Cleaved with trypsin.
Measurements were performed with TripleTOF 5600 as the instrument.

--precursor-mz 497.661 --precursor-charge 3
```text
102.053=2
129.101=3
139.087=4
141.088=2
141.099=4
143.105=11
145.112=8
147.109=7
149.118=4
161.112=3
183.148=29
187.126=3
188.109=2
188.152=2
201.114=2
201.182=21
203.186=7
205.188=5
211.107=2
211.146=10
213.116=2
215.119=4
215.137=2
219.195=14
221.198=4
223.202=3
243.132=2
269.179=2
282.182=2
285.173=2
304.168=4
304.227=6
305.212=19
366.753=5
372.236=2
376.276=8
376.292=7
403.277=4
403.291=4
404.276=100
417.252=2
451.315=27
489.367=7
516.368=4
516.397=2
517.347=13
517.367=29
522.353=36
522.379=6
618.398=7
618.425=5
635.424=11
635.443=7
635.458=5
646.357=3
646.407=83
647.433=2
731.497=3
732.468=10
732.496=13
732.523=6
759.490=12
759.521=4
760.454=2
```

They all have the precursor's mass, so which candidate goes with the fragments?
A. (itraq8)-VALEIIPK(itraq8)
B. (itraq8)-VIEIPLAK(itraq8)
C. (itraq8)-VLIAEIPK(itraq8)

The answer is B, (itraq8)-VIEIPLAK(itraq8). The counts of b and y ions that match are 2 for A, 9 for B and 3 for C.

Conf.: high, 99%
Annotated peaks: imm. E (102.053); int. IP-CO (183.148); int. IP (211.146); int. IE-CO (215.137); int. IE (243.132); int. PLA (282.182); intact tag (305.212); y4++ (366.753); a1 (376.292); b1 (404.276); y1 (451.315); a2 (489.367); b2 (517.367); y2 (522.353); a3 (618.425); y3 (635.443); b3 (646.407); a4 (731.497); y4 (732.496); b4 (759.490)